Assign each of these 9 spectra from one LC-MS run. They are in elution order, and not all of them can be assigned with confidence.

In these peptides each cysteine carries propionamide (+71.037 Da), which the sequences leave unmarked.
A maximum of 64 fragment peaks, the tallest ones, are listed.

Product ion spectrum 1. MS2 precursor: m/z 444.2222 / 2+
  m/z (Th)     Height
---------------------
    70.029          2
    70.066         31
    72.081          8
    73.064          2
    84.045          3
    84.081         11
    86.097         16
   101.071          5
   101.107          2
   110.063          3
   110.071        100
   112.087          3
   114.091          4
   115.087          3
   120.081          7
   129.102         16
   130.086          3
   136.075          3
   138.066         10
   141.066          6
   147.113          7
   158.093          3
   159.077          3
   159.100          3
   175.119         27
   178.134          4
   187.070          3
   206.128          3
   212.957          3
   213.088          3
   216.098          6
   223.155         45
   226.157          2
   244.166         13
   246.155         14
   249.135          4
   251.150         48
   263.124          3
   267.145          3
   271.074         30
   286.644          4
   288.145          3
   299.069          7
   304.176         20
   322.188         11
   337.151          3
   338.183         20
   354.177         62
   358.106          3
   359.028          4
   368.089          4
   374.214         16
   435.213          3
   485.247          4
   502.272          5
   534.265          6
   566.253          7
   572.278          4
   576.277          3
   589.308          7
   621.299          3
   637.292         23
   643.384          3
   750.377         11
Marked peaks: none made
Rank 1: no reliable match

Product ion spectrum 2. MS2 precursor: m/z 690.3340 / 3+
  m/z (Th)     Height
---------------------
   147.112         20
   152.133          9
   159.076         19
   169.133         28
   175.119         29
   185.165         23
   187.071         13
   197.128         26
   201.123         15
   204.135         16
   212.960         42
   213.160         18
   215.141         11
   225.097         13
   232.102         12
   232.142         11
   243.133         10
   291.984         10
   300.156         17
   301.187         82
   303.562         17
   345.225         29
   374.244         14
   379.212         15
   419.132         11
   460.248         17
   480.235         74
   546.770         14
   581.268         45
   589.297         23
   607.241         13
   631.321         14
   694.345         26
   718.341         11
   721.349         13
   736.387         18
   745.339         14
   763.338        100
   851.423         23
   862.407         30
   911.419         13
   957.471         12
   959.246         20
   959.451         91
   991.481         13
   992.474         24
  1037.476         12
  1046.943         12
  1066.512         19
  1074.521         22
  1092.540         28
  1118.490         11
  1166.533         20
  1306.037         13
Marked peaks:
a2+	159.076
PV-CO internal	169.133
y1+	175.119
LV-CO internal	185.165
b2+	187.071
PV internal	197.128
LV internal	213.160
SH internal	225.097
y2+	232.142
b3+	300.156
y3+	345.225
y4+	460.248
y8++	480.235
b11-H2O++	546.770
y5+	589.297
b7+	736.387
y6-H2O+	745.339
y6+	763.338
b8+	851.423
y7+	862.407
y8+	959.451
b10-H2O+	991.481
b10-NH3+	992.474
b11-H2O+	1092.540
Rank 1: N[Deamidated]ALVSHLDGTTPVCEDIGR
Confidence: firm, 98%
PTMs: deamidation on N1; Precursor error: -4.5 ppm; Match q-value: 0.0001; Order not shown by the fragments: N1-A2, V4-L7, G9-T11

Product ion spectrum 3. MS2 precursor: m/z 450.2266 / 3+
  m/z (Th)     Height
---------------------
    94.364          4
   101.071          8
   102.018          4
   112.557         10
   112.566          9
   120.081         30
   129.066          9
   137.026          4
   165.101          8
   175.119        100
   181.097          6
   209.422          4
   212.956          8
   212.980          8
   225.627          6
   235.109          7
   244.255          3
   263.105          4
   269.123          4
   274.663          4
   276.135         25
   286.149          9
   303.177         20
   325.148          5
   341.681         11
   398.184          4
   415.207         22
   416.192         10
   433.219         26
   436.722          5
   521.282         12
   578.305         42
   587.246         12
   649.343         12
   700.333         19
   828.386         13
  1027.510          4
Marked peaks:
imm. Q	101.071
imm. F	120.081
AG internal	129.066
y1+	175.119
T[Dehydrated]P internal	181.097
y3++	225.627
a2+	235.109
b2+	263.105
FQ internal	276.135
y2-NH3+	286.149
y2+	303.177
T[Dehydrated]PSG internal	325.148
y3-NH3+	433.219
y4+	521.282
y5+	578.305
b6+	587.246
y6+	649.343
b7+	700.333
b9+	828.386
Rank 1: DFT[Dehydrated]PSGIAGAFQR
Confidence: tentative, 55%
Next best: DFTPS[Dehydrated]GIAGAFQR, speculative, 25%
The site of the modification is ambiguous.

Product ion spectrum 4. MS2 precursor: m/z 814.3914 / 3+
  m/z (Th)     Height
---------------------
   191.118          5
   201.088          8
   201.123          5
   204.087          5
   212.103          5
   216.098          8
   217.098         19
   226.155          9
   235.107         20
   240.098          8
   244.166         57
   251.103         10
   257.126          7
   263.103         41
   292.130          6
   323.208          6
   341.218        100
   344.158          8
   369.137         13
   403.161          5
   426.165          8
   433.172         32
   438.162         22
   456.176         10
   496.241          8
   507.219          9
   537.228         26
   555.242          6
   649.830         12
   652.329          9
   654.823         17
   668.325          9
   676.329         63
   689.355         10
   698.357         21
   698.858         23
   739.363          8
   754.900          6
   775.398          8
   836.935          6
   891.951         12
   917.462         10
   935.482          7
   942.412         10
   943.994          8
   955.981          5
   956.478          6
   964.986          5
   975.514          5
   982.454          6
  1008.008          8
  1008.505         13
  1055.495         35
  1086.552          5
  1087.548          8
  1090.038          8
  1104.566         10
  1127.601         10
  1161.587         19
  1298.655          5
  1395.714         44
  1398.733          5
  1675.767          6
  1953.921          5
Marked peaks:
SQ internal	216.098
y2-H2O+	226.155
a2+	235.107
y2+	244.166
YS internal	251.103
QQ internal	257.126
b2+	263.103
QY internal	292.130
y3-H2O+	323.208
y3+	341.218
SQQ internal	344.158
b3+	426.165
YSQQ internal	507.219
y11++	649.830
y12-H2O++	689.355
y12++	698.357
y12++ isotope	698.858
y13++	754.900
y15-NH3++	891.951
y16-NH3++	955.981
y16-NH3++ isotope	956.478
y17++	1008.008
y17++ isotope	1008.505
y9-NH3+	1087.548
y9+	1104.566
y10+	1161.587
y11+	1298.655
y12+	1395.714
Rank 1: FDYSQQYIPHGYMELNIPPK as its M+1 isotope
Confidence: speculative, 30%
Next best: FDYSQ[Deamidated]QYIPHGYMELNIPPK, speculative, 30%; FDYSQQ[Deamidated]YIPHGYMELNIPPK, speculative, 25%

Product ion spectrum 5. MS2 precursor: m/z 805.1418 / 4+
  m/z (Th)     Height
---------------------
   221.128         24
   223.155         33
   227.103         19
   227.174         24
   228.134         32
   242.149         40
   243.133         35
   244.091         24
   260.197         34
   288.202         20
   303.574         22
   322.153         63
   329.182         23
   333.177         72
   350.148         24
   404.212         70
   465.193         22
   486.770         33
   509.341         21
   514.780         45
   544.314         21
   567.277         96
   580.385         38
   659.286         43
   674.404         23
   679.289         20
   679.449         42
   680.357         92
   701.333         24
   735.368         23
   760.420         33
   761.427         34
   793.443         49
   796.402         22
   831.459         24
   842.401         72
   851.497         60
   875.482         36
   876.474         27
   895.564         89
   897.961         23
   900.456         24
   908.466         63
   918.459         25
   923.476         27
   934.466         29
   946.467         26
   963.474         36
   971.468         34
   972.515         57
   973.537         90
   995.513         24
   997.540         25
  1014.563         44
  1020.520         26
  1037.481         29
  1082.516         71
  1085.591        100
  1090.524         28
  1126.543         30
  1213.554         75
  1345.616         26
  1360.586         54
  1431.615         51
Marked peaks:
II internal	227.174
LGG internal	228.134
AAV internal	242.149
EL internal	243.133
y3+	333.177
y4+	404.212
b5+	509.341
y5+	567.277
b6+	580.385
b7+	679.449
y6+	680.357
y7+	793.443
b9+	851.497
y8+	908.466
b10-NH3+	997.540
b10+	1014.563
y9+	1082.516
b11+	1085.591
y10+	1213.554
y25-H2O++	1345.616
y11+	1360.586
y12+	1431.615
Rank 1: KPVIAAVN[Deamidated]GYALGGGCELAM[Oxidation]MCDIIYAGEK as its M+1 isotope
Confidence: good, 90%
PTMs: deamidation on N8 and oxidation on M20; Order not shown by the fragments: K1-A5, N8-G9, L12-L18, G28-K30

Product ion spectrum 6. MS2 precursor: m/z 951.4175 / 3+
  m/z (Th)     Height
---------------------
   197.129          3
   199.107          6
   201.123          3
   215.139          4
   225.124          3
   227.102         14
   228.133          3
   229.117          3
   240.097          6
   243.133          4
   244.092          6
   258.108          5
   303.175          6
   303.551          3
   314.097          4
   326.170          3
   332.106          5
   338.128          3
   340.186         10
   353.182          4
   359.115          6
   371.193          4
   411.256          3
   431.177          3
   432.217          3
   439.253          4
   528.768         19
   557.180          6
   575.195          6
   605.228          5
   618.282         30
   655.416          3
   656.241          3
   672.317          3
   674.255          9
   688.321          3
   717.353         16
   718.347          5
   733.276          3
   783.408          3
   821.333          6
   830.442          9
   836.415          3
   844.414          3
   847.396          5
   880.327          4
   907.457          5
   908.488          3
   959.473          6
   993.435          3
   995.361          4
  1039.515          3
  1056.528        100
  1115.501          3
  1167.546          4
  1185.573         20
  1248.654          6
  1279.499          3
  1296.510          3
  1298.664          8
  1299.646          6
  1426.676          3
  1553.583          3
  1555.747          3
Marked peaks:
EP-CO internal	199.107
EV-CO internal	201.123
LE-CO internal	215.139
LE-H2O internal	225.124
EP internal	227.102
EV internal	229.117
EQ-H2O internal	240.097
LE internal	243.133
b2+	244.092
EQ internal	258.108
y2+	303.175
DSE-H2O internal	314.097
DSE internal	332.106
LEP internal	340.186
EQL-H2O internal	353.182
b3+	359.115
EQL internal	371.193
DSEV internal	431.177
y3+	432.217
PELV internal	439.253
y9++	528.768
b5-H2O+	557.180
b5+	575.195
y5+	618.282
b6-H2O+	656.241
b6+	674.255
y6+	717.353
b7+	821.333
y7+	830.442
y8+	959.473
b8+	995.361
y9-NH3+	1039.515
y9+	1056.528
y10-H2O+	1167.546
y10+	1185.573
b11-NH3+	1279.499
b11+	1296.510
y11+	1298.664
b13+	1553.583
y13+	1555.747
Rank 1: DQDSEVFCDSVEQLEPELVGEEQR as its M+1 isotope
Confidence: fair, 75%
Next best: DQDSEVFCDSVEQ[Deamidated]LEPELVGEEQR, speculative, 15%
The extra dalton could be deamidation or an isotope peak.

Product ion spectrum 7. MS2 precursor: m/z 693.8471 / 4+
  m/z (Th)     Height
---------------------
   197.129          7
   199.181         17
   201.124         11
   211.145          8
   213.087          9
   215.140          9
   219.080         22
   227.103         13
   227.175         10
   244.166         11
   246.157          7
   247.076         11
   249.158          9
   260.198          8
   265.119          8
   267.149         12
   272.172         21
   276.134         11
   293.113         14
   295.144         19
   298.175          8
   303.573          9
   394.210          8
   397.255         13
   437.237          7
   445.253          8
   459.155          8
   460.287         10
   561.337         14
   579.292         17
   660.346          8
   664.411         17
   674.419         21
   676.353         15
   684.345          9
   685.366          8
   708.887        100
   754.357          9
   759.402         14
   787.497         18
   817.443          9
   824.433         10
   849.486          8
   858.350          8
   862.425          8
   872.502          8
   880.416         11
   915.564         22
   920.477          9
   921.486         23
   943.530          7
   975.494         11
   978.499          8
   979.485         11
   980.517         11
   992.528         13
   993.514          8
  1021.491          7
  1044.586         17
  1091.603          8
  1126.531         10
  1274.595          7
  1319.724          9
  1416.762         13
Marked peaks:
a2+	219.080
b2+	247.076
y2+	260.198
GFA internal	276.134
y3+	397.255
PPEL internal	437.237
b4-H2O+	459.155
y6+	664.411
y13++	708.887
y8+	849.486
y9+	980.517
y12+	1319.724
y13+	1416.762
Rank 1: DMETIGFAVYEVPPELMGQPAVHLK as its M+1 isotope
Confidence: good, 90%
PTMs: none; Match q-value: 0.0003; Order not shown by the fragments: D1-M2, E3-V12, P14-L16, G18-Q19, P20-V22, L24-K25

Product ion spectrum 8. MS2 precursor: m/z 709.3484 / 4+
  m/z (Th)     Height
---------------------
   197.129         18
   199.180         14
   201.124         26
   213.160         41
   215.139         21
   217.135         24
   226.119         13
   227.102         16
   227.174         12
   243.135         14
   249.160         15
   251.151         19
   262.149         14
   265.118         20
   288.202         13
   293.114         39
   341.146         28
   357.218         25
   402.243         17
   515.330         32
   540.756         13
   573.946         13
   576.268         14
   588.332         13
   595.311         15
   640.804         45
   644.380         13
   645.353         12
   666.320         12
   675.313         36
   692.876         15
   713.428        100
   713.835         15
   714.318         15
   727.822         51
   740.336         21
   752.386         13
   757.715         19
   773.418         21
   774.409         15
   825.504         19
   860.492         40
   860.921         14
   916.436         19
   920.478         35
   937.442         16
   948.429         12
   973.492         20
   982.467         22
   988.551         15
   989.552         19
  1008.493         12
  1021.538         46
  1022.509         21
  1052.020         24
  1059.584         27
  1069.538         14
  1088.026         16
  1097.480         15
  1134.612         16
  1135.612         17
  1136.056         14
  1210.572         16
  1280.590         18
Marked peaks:
b4++	226.119
b2+	251.151
y3+	402.243
y4+	515.330
b9++	540.756
b10++	576.268
b11++	640.804
y5+	644.380
b12++	727.822
y6+	773.418
y7+	920.478
y16-NH3++	982.467
y8+	1021.538
y9+	1134.612
y9+ isotope	1135.612
b11+	1280.590
Rank 1: HLAEYTHVEAECPFLTFEELLNR as its M+2 isotope
Confidence: firm, 99%
PTMs: only the fixed ones; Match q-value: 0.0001; Order not shown by the fragments: H1-L2, A3-E4, Y5-E9, P13-F14, L21-R23

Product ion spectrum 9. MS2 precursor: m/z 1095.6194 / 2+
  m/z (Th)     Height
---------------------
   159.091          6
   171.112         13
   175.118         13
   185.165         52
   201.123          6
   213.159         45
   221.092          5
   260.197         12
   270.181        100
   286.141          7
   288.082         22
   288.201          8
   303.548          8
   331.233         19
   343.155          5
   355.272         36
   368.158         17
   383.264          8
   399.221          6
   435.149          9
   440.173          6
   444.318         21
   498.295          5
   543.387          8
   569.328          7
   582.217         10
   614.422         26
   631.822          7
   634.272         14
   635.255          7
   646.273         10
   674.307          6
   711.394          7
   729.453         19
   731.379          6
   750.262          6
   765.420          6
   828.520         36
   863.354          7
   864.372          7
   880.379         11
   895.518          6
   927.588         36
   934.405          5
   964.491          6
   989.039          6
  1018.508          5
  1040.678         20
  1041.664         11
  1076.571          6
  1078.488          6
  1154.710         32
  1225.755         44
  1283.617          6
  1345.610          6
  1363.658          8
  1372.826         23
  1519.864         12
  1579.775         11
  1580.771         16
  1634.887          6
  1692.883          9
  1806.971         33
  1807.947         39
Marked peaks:
IG internal	171.112
a2+	185.165
b2+	213.159
y2+	260.197
b3+	270.181
GIN[Deamidated] internal	286.141
N[Deamidated]GD internal	288.082
y3+	331.233
a4+	355.272
b4+	383.264
IGIN[Deamidated] internal	399.221
N[Deamidated]GDF internal	435.149
y4+	444.318
b5+	498.295
y5+	543.387
y6+	614.422
y7+	729.453
y8+	828.520
y9+	927.588
b9+	964.491
y19++	989.039
b10-NH3+	1018.508
y10+	1040.678
y11+	1154.710
y12+	1225.755
y13+	1372.826
y14+	1519.864
y15+	1634.887
y17+	1806.971
Rank 1: VIGIN[Deamidated]GDFFANLVVDAVLAIK as its M+1 isotope
Confidence: good, 90%
PTMs: deamidation on N5; Order not shown by the fragments: V1-I2, I20-K21

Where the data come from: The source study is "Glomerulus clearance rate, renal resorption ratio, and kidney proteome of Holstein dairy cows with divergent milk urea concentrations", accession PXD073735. The material is from Bos taurus. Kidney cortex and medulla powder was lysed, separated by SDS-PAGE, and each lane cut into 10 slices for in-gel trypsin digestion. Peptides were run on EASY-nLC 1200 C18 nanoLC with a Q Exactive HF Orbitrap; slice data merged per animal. Experimental condition: strain: German Holstein; material: kidney cortex and medulla; medium: total mixed ration, 15% crude protein. The digest was prepared with trypsin. MS instrument: Q Exactive HF.